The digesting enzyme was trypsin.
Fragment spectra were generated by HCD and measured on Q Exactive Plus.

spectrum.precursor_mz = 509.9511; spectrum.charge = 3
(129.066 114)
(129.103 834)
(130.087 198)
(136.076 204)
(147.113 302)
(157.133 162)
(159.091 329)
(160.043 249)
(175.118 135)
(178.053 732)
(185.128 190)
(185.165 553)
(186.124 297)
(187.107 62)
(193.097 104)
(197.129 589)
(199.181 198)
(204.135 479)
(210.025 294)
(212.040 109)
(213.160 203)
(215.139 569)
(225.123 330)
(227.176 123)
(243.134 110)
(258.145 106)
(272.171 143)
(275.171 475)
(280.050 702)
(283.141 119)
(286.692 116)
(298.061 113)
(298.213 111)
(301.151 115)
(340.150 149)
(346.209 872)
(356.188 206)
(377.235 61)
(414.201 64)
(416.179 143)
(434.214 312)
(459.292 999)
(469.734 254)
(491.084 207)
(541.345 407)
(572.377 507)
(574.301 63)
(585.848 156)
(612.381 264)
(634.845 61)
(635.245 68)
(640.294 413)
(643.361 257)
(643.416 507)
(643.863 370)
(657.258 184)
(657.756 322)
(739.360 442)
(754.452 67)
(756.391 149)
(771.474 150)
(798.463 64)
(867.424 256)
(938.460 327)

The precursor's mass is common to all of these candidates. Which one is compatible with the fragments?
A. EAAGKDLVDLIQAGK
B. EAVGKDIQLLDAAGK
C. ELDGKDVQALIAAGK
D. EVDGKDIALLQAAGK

Chosen: C (ELDGKDVQALIAAGK). A count of matched b and y ions gives 3 for A, 4 for B, 12 for C and 5 for D.

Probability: 99%
Peak identities:
129.07: int. AG
129.10: y1-H2O
130.09: y1-NH3
147.11: y1
157.13: int. AL-CO
185.13: int. AL
186.12: y2-H2O
187.11: y2-NH3
199.18: int. LI-CO
204.14: y2
215.14: a2
225.12: b2-H2O
227.18: int. LI
243.13: b2
258.15: y3-NH3
275.17: y3
286.69: y6(2+)
298.21: int. ALI
301.15: int. DGK
340.15: b3-H2O
346.21: y4
414.20: int. DVQA
416.18: int. DGKD
434.21: b8-H2O(2+)
459.29: y5
469.73: b9-H2O(2+)
572.38: y6
585.85: y12(2+)
634.85: y13-NH3(2+)
640.29: b6-H2O
643.36: y13(2+)
643.42: y7
643.86: y13(2+) M+1
739.36: b7-H2O
754.45: y8-NH3
771.47: y8
867.42: b8-H2O
938.46: b9-H2O